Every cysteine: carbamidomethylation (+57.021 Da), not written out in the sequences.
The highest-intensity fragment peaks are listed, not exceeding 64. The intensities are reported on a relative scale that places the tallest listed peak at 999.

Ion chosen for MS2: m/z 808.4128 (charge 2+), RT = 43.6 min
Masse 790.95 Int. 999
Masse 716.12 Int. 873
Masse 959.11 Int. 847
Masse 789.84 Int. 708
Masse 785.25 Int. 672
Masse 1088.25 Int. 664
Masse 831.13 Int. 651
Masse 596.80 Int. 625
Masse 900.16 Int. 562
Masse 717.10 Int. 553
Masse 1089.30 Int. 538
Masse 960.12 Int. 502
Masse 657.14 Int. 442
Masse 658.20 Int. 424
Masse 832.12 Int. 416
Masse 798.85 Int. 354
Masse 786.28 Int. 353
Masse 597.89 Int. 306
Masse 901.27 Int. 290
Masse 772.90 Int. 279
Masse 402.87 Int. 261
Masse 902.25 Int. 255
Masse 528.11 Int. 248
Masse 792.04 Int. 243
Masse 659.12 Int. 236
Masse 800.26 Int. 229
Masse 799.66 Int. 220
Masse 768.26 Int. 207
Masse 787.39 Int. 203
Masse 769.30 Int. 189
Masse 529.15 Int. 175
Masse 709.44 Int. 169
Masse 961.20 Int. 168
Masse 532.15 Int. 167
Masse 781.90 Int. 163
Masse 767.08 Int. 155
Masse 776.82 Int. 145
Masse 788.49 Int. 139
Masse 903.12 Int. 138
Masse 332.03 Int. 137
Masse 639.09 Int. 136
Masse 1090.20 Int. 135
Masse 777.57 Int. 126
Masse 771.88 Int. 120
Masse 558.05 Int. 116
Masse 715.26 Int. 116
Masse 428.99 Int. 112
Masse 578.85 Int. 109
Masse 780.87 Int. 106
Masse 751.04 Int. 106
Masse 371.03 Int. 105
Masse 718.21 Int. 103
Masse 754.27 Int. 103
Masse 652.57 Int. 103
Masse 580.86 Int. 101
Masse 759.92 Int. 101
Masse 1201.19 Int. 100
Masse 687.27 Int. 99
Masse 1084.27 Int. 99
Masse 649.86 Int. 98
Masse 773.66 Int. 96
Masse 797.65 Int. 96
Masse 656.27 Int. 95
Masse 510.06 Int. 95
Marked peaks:
y_3: 332.03
y_5: 532.15
y_7: 716.12
y_8: 831.13
y_9: 902.25
y_10: 959.11
y_11: 1088.25
b_5: 528.11
b_6: 657.14
b_8: 785.25
b_9: 900.16
b_11: 1084.27
b_5-18: 510.06
b_6-18: 639.09
b_8-18: 767.08
b_8 isotope: 786.28
y_8 isotope: 832.12
b_9 isotope: 901.27
y_9 isotope: 903.12
y_10 isotope: 960.12
y_11 isotope: 1089.30
Candidates, best first: {"VVDTLEGADPSSLANK": "99%"}
Elemental formula: C68H114N18O27
Mass error: +0.6 ppm
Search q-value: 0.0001
Residues whose order the peaks leave open: V1-L5, P10-S11, S12-L13, A14-K16

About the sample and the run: Digestion: trypsin. Ions fragmented via CID. Fragments were measured at unit resolution, so match them within 0.5 m/z.